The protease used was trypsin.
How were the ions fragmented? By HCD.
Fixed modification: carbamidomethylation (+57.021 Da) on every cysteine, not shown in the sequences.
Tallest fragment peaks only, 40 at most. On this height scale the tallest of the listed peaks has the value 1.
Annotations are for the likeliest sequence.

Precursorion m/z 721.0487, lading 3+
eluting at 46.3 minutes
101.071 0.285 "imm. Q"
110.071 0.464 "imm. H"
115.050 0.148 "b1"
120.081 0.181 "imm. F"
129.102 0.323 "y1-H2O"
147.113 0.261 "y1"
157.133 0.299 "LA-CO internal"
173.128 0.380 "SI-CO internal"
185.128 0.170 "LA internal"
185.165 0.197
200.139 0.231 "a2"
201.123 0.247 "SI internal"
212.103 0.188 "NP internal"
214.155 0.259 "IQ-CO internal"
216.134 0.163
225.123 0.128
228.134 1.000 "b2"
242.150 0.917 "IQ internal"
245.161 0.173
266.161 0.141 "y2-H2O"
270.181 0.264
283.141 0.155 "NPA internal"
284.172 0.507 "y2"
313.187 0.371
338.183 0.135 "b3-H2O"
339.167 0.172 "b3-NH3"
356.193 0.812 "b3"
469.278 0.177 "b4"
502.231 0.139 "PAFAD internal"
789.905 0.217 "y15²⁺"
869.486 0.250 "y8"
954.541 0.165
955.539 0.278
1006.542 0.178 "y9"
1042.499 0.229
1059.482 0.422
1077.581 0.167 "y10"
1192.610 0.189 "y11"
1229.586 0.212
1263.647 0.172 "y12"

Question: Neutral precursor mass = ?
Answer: The neutral mass is 2160.124 Da, from (m/z − 1.00728) × 3.

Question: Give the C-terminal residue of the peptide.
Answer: Residue: lysine (K).

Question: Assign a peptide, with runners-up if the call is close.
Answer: (+43.01)-AIQINPAFADAHSNLASIHK - 99%

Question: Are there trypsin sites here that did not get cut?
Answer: The peptide contains none.

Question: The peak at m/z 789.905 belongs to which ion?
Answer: That peak, m/z 789.905, is y15²⁺: the last 15 residues (PAFADAHSNLASIHK), charge 2+.

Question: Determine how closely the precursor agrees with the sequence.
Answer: Taking 721.0431 as the calculated m/z, the error equals +7.7 ppm.